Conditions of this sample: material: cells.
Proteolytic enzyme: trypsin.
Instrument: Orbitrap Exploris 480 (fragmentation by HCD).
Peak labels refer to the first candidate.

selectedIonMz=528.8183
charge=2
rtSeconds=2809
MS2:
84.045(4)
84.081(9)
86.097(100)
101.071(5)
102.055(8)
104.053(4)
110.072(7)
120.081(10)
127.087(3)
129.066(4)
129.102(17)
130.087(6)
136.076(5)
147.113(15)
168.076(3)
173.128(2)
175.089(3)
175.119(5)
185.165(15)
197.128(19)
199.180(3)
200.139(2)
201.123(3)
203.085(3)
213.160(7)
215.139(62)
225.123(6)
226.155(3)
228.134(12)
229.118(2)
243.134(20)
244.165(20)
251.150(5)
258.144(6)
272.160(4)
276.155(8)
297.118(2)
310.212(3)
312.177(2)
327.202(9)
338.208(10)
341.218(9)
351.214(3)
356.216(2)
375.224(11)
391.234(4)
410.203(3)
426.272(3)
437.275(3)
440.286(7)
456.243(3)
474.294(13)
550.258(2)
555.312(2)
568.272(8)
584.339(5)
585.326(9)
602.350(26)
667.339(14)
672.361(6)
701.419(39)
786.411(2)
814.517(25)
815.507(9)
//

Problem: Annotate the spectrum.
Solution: 84.045 E-H2O immonium, 84.081 K-NH3 immonium, 86.097 L/I immonium, 101.071 Q immonium, 102.055 a1+, 129.102 y1-H2O+, 130.087 y1-NH3+, 147.113 y1+, 185.165 internal IV-CO, 200.139 internal VQ-CO, 201.123 internal VE-CO, 213.160 internal IV, 215.139 a2+, 225.123 b2-H2O+, 228.134 internal VQ, 229.118 internal VE, 243.134 b2+, 258.144 y2-H2O+, 276.155 y2+, 327.202 internal VQV, 338.208 b3-H2O+, 341.218 internal IVQ, 351.214 y6++, 356.216 b3+, 375.224 y3+, 426.272 internal VQVV, 437.275 b4-H2O+, 440.286 internal IVQV, 456.243 internal QVVE, 474.294 y4+, 584.339 y5-H2O+, 585.326 y5-NH3+, 602.350 y5+, 701.419 y6+

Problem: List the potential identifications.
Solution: EIIVQVVEK
ID confidence: very high

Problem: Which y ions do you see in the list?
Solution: y1, y2, y3, y4, y5 and y6.

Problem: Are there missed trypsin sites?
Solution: None were missed.

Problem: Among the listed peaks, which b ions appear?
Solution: b2 and b3.